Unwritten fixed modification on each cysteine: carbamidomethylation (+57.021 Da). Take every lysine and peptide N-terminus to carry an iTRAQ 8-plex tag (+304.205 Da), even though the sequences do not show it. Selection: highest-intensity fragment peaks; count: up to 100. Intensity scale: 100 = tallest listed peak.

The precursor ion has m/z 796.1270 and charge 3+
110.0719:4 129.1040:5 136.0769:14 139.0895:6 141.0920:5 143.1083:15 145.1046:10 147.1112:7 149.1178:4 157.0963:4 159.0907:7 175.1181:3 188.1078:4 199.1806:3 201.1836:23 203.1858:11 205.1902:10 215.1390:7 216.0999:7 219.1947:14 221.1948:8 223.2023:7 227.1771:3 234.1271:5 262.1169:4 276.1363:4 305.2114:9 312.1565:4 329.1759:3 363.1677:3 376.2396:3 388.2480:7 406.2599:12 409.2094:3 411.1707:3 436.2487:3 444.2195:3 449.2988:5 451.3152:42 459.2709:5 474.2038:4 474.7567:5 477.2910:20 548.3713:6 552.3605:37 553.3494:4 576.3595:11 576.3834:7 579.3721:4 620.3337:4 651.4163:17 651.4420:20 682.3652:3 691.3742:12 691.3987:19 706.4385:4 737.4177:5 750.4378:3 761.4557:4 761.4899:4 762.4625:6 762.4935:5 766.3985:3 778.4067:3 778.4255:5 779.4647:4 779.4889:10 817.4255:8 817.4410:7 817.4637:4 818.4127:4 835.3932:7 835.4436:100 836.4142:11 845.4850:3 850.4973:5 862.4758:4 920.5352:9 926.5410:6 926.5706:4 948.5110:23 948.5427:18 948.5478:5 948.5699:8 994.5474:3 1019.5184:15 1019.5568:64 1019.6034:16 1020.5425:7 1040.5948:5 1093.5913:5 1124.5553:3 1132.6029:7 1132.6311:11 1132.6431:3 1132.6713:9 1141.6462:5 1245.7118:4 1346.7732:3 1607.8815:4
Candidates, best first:
#1 TAVDSGIALLTNFQVTK 99%
Modified residues: only the fixed ones; Calculated monoisotopic mass: 2385.3729 Da; Mass error: -5.7 ppm; Source protein: carbamoyl-phosphate synthase (ammonia) (CPS1, A0ABI7Z2X9); Observed mass: 2385.359 Da
Peak labels:
y_1 +K	451.3152
y_2 +T	552.3605
y_3 +V	651.4420
y_4 +Q	779.4889
y_5 +F	926.5706
y_6 +N	1040.5948
y_7 +T	1141.6462
b_1 +T	406.2599
b_2 +A	477.2910
b_3 +V	576.3595
b_4 +D	691.3987
b_5 +S	778.4255
b_6 +G	835.4436
b_7 +I	948.5427
b_8 +A	1019.5568
b_9 +L	1132.6431
b_10 +L	1245.7118
b_11 +T	1346.7732
b_13 +NF	1607.8815
y_4-H2O	761.4899
y_4-NH3	762.4625
b_6-H2O	817.4410
a_2	449.2988
a_3	548.3713
a_7	920.5352
int LT	215.1390
int NF	262.1169
whole tag	305.2114

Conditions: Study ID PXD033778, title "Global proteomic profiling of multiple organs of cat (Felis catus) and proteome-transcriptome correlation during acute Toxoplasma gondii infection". Species: Felis catus. Conditions of this sample: time: 7 days post-infection. Protease used: trypsin. Which instrument? TripleTOF 5600.